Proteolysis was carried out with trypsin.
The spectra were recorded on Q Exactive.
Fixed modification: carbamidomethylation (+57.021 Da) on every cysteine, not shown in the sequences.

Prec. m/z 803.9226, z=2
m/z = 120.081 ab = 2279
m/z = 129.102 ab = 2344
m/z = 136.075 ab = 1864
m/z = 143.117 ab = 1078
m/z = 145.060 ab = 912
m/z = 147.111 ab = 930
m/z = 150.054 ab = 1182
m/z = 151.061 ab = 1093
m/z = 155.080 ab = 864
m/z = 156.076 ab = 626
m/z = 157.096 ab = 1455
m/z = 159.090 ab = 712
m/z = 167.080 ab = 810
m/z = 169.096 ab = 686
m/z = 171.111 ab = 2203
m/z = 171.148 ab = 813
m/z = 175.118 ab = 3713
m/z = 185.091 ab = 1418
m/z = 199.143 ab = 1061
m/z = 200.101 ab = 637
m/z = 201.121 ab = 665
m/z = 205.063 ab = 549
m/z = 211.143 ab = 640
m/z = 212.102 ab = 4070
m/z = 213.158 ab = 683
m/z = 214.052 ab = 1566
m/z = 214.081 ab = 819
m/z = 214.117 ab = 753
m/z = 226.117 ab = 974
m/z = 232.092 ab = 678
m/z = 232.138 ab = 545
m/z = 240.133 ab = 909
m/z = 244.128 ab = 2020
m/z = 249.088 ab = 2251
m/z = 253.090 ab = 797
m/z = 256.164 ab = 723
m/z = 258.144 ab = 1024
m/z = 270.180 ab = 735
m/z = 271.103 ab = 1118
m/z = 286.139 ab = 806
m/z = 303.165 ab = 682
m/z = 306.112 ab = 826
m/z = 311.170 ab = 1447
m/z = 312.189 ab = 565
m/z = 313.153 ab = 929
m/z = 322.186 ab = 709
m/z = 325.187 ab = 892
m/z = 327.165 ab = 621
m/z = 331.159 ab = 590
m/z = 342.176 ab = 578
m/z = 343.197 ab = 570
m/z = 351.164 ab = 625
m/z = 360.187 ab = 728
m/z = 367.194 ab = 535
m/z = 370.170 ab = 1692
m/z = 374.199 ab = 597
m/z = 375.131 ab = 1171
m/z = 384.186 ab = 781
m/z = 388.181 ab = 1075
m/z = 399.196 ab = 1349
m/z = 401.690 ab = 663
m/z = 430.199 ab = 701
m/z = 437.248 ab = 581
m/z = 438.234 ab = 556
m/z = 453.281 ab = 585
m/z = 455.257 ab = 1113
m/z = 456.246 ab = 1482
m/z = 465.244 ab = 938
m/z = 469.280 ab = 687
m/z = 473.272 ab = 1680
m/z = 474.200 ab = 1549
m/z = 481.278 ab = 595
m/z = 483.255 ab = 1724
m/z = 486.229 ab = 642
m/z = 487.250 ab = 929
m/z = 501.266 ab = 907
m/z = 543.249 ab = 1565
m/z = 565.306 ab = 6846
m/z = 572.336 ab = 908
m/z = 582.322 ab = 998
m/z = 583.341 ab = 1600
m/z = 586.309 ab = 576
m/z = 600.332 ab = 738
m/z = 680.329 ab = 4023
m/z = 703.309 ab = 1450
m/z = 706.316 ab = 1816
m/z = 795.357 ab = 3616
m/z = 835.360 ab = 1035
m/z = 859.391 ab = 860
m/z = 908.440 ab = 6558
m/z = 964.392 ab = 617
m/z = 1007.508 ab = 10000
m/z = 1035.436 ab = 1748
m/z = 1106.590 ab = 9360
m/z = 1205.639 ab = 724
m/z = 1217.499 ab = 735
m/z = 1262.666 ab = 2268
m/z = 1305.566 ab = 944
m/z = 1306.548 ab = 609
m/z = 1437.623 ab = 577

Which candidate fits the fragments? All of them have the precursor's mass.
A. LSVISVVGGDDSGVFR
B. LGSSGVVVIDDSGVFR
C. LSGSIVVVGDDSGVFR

B. b and y ions matched to peaks: 6 for A, 13 for B and 8 for C.

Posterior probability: 99%
Annotated peaks: imm F 120.081 | int. GV-CO 129.102 | a2 143.117 | int. GS 145.060 | int. GV 157.096 | b2 171.111 | int. VV-CO 171.148 | y1 175.118 | int. VV 199.143 | int. VI 213.158 | int. GSS-H2O 214.081 | int. SGV-H2O 226.117 | int. GSS 232.092 | b3-H2O 240.133 | int. SGV 244.128 | int. GVV 256.164 | b3 258.144 | y2 322.186 | b4-H2O 327.165 | int. SSGV 331.159 | int. SGVV 343.197 | b5-H2O 384.186 | a6 473.272 | b6-H2O 483.255 | b6 501.266 | y5 565.306 | a7 572.336 | b7-H2O 582.322 | b7 600.332 | y6 680.329 | y7 795.357 | y8 908.440 | y9 1007.508 | y11 1205.639 | y12 1262.666
Likely co-fragmented peptide: TM(+15.99)GSVPNVGLMAQAAEEYGSHDK (3+), giving y1 147.111 | b2 249.088 | b3 306.112 | y3 399.196 | y4 486.229 | y5 543.249 | y6 706.316 | b9 859.391 | y8 964.392 | y9 1035.436 | y12 1305.566